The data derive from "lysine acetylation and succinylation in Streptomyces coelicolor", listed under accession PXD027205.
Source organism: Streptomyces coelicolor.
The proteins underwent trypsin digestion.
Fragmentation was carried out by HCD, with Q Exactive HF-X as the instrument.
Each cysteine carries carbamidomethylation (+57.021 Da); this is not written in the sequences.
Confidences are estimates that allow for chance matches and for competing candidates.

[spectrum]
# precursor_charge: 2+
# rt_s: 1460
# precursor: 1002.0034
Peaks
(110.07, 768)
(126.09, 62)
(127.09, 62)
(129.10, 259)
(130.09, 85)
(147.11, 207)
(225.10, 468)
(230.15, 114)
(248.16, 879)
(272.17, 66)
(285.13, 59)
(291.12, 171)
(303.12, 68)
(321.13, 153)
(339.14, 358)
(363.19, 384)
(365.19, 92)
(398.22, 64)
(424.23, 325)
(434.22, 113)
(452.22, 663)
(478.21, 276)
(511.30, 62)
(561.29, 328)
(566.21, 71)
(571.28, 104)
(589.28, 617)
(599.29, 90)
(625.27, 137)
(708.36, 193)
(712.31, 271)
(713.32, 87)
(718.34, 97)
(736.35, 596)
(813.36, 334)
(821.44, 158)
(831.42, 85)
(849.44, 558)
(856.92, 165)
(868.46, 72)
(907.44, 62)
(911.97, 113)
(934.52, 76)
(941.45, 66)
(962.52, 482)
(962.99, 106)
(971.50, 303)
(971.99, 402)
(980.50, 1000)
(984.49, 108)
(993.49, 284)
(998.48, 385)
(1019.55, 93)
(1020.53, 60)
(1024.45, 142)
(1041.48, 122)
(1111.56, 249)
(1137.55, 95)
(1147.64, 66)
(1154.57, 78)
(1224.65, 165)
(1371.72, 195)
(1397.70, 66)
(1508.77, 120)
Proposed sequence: HSNLHFIIGK(carb)TSFDDTK (probable)
Molecular formula: C89H135N25O28
Monoisotopic mass: 2001.9908 Da
Bonds covered: 14 of 16
Measured neutral mass: 2001.992 Da
Order not fixed by the main ion series: H1-S2, S12-F13
Matched peaks:
| m/z | ion |
|---|---|
| 110.07 | Imm-H |
| 129.10 | y1-H2O |
| 130.09 | y1-NH3 |
| 147.11 | y1 |
| 225.10 | b2 |
| 230.15 | y2-H2O |
| 248.16 | y2 |
| 285.13 | int HF |
| 321.13 | b3-H2O |
| 339.14 | b3 |
| 363.19 | y3 |
| 365.19 | int NLH |
| 398.22 | int LHF |
| 424.23 | a4 |
| 434.22 | b4-H2O |
| 452.22 | b4 |
| 478.21 | y4 |
| 511.30 | int LHFI |
| 561.29 | a5 |
| 571.28 | b5-H2O |
| 589.28 | b5 |
| 708.36 | a6 |
| 712.31 | y6 |
| 718.34 | b6-H2O |
| 736.35 | b6 |
| 813.36 | y7 |
| 821.44 | a7 |
| 831.42 | b7-H2O |
| 849.44 | b7 |
| 934.52 | a8 |
| 962.52 | b8 |
| 993.49 | p-NH3++ |
| 1019.55 | b9 |
| 1024.45 | y9-NH3 |
| 1041.48 | y9 |
| 1137.55 | y10-NH3 |
| 1154.57 | y10 |
| 1397.70 | y12-NH3 |
| 1508.77 | b13-NH3 |